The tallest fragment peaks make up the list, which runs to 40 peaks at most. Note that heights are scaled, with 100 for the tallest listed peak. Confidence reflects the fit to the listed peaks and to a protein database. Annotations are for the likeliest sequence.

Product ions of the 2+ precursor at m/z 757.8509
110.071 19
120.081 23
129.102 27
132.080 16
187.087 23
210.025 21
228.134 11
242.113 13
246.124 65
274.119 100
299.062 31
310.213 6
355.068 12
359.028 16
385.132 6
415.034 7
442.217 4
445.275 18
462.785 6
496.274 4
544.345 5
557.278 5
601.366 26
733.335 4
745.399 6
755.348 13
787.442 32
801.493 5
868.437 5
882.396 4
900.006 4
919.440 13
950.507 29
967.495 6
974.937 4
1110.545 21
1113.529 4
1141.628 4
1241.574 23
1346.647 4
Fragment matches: 129.10 y1-H2O; 246.12 a2; 274.12 b2; 445.28 y4; 544.35 y5; 601.37 y6; 787.44 y7; 950.51 y8; 1110.55 y9; 1241.57 y10
Top hit: SWMC(+57.02)YWGVNALK
ID confidence: 99%
Mods: carbamidomethylation on C4; Chemical formula: C70H99N17O17S2; Explained intensity: 54%; Backbone bonds with an ion: 7 of 11; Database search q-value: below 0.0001; From protein: Protein farnesyltransferase subunit beta (fntb-1, Q19752); Position in protein: 89-100; Species: Caenorhabditis elegans; Order not fixed by the main ion series: S1-W2, N9-K12

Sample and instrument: The sample under study is from Caenorhabditis elegans. Recorded for this sample: material: whole worms; extract: tryptic digest of worm lysate. Cleavage enzyme: trypsin. The mass spectrometer used for acquisition was Q Exactive.